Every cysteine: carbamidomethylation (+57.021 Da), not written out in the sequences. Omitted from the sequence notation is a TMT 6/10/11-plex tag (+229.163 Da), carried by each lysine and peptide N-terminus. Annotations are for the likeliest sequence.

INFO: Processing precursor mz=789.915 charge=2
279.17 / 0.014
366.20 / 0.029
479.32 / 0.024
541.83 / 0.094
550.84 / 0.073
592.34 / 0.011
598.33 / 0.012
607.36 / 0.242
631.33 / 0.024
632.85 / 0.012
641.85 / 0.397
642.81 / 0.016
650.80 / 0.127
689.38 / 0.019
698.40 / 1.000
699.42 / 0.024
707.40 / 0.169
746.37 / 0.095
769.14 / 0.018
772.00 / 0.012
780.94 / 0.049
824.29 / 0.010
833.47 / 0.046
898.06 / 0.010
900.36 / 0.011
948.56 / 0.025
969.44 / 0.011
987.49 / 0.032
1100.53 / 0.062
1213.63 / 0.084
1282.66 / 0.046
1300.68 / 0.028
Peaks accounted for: 279.17 (y2) | 366.20 (y3) | 479.32 (y4) | 592.34 (y5) | 631.33 (b4) | 746.37 (b5) | 780.94 (parent-H2O 2+) | 833.47 (y8) | 900.36 (b7) | 948.56 (y9) | 969.44 (b8-H2O) | 987.49 (b8) | 1100.53 (b9) | 1213.63 (b10) | 1282.66 (b11-H2O) | 1300.68 (b11)
Candidate: GQSEDPGSLLSLF
Reliability: 99%
Close rivals: n/a
Modifications: only the fixed ones
Molecular formula: C67[13C]4H112N15[15N]O24
Calculated mass: 1577.8140 Da
Matched intensity: 21%
Species: Homo sapiens

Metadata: Origin (species): Homo sapiens. Experimental condition: fraction: 2. The enzyme used for digestion was trypsin. MS2 spectra: CID, acquired on Orbitrap Fusion Lumos. Fragment tolerance: 0.5 m/z.